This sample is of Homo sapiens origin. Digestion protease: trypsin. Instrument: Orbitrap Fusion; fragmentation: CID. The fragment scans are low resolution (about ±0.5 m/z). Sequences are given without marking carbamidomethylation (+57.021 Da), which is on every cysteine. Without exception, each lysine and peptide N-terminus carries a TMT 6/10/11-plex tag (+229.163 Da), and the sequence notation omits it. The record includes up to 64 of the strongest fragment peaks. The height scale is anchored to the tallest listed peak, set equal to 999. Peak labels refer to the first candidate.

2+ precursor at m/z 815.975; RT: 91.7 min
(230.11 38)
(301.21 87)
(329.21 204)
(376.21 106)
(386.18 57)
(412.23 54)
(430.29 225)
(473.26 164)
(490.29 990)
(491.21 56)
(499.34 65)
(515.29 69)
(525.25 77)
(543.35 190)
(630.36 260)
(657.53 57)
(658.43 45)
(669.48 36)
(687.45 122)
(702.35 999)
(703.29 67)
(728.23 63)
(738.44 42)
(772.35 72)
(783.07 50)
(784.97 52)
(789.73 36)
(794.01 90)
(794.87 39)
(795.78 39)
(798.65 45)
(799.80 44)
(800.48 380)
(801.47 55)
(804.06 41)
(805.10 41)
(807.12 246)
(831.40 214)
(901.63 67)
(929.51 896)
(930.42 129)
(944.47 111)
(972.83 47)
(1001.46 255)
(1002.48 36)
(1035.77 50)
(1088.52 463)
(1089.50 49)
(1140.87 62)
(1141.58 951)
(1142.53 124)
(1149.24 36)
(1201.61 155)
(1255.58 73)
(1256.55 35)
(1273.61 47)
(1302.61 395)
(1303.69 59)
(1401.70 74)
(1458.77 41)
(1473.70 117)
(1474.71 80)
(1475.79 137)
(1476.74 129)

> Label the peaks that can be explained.
m/z 301.21: a1
m/z 329.21: b1
m/z 376.21: y1
m/z 412.23: b2-H2O
m/z 430.29: b2
m/z 473.26: y2-NH3 or y6++
m/z 490.29: y2
m/z 491.21: y2 iso1
m/z 515.29: a3
m/z 525.25: b3-H2O
m/z 543.35: b3
m/z 630.36: b4
m/z 669.48: b5-H2O
m/z 687.45: b5
m/z 702.35: y4
m/z 703.29: y4 iso1
m/z 800.48: b6
m/z 801.47: b6 iso1
m/z 807.12: precursor-H2O++
m/z 831.40: y5
m/z 929.51: b7
m/z 930.42: b7 iso1
m/z 944.47: y6
m/z 1001.46: y7
m/z 1002.48: y7 iso1
m/z 1088.52: y8
m/z 1089.50: y8 iso1
m/z 1141.58: b9
m/z 1142.53: b9 iso1
m/z 1201.61: y9
m/z 1255.58: b10
m/z 1256.55: b10 iso1
m/z 1302.61: y10
m/z 1303.69: y10 iso1

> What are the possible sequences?
VTISGLEPDNK - 99%